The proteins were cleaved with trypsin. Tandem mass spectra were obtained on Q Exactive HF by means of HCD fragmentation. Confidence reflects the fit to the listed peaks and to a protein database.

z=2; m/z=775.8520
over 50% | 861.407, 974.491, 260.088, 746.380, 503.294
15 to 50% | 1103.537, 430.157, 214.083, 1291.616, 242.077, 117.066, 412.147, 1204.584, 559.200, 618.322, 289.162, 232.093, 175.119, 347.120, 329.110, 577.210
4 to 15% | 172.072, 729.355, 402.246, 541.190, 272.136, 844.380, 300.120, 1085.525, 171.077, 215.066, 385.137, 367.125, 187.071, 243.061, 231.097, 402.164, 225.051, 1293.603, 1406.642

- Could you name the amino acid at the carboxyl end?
  R (arginine).

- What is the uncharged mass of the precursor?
  Evaluating 2 × (m/z − 1.00728) gives 1549.689 Da.

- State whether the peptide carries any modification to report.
  Yes. Present: carbamidomethylation on the N-terminus.

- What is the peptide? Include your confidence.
    [+57.0215]-SDSTEIDQDTINR (90%)

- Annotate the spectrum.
  861.41: y7 | 974.49: y8 | 260.09: b2 | 746.38: y6 | 503.29: y4 | 1103.54: y9 | 430.16: b4-H2O | 1291.62: y11 | 242.08: b2-H2O | 117.07: a1 | 1204.58: y10 | 559.20: b5-H2O | 618.32: y5 | 289.16: y2 | 232.09: a2 | 175.12: y1 | 347.12: b3 | 329.11: b3-H2O | 577.21: b5 | 729.36: y6-NH3 | 402.25: y3 | 272.14: y2-NH3 | 844.38: y7-NH3 | 1085.53: y9-H2O | 231.10: internal TE | 1406.64: y12

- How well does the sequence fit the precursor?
  Error +2.5 ppm vs. calculated m/z 775.8501.